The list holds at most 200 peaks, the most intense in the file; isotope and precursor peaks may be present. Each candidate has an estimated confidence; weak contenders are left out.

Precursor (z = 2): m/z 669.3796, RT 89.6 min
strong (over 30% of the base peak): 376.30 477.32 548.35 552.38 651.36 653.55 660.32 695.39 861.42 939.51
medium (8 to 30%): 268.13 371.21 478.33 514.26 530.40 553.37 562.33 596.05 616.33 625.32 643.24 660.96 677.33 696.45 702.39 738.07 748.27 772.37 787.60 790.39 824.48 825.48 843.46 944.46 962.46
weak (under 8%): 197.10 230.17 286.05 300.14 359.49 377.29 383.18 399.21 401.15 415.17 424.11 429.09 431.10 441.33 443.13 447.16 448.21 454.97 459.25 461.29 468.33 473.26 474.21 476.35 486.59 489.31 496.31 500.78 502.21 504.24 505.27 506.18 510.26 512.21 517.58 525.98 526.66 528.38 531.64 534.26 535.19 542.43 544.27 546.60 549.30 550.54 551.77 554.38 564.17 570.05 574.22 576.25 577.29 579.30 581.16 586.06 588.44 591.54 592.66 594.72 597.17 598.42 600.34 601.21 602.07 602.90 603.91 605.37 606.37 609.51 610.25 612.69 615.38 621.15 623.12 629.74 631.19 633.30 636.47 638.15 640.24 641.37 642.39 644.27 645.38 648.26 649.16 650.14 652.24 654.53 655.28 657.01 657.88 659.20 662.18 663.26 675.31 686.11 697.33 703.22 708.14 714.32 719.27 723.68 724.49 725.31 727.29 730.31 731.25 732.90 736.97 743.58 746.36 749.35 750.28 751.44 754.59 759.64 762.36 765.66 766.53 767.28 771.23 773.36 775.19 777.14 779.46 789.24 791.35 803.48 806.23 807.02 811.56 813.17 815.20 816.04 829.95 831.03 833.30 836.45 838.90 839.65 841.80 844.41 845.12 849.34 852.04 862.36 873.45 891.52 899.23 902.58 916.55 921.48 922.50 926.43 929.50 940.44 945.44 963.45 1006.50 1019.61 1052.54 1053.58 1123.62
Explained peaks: 376.30 (y1 +K(+229.16)); 477.32 (y2 +T); 548.35 (y3 +A); 695.39 (y4 +F); 824.48 (y5 +E); 939.51 (y6 +D); 1052.54 (y7 +L); 1123.62 (y8 +A); 562.33 (y8++); 399.21 (b4); 514.26 (b5 +D); 643.24 (b6 +E); 790.39 (b7 +F); 861.42 (b8 +A); 962.46 (b9 +T); 530.40 (y3-H2O); 677.33 (y4-H2O); 197.10 (b2-H2O); 268.13 (b3-H2O); 496.31 (b5-H2O); 625.32 (b6-H2O); 772.37 (b7-H2O); 843.46 (b8-H2O); 944.46 (b9-H2O); 371.21 (a4); 660.32 (parent-H2O++); 377.29 (y1 iso1); 478.33 (y2 iso1); 549.30 (y3 iso1); 644.27 (b6 iso1); 696.45 (y4 iso1); 773.36 (b7-H2O iso1); 791.35 (b7 iso1); 825.48 (y5 iso1); 844.41 (b8-H2O iso1); 862.36 (b8 iso1); 940.44 (y6 iso1); 945.44 (b9-H2O iso1); 963.45 (b9 iso1); 1053.58 (y7 iso1)
Suggested sequence: ITALDEFATK(+229.16) (confidence 99%)
Mods: a TMT 6/10/11-plex tag on K10 | Precursor error: +0.4 ppm | Explained intensity: 53% | Bond coverage: 8 of 9 | From protein: Spectrin alpha chain, non-erythrocytic 1 (SPTAN1, Q13813) | Position in protein: 523-532 | Species: Homo sapiens | Neutral mass: 1336.745 Da | Order not shown by the fragments: I1-T2

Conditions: Sample species: Homo sapiens. Recorded for this sample: strain: SH-SY5Y; material: cell lysate; extract: streptavidin enrichment of probe-labelled proteins. Digestion: trypsin. Fragment spectra were generated by CID and measured on Orbitrap Fusion Lumos. Fragment m/z values are accurate only to about 0.5.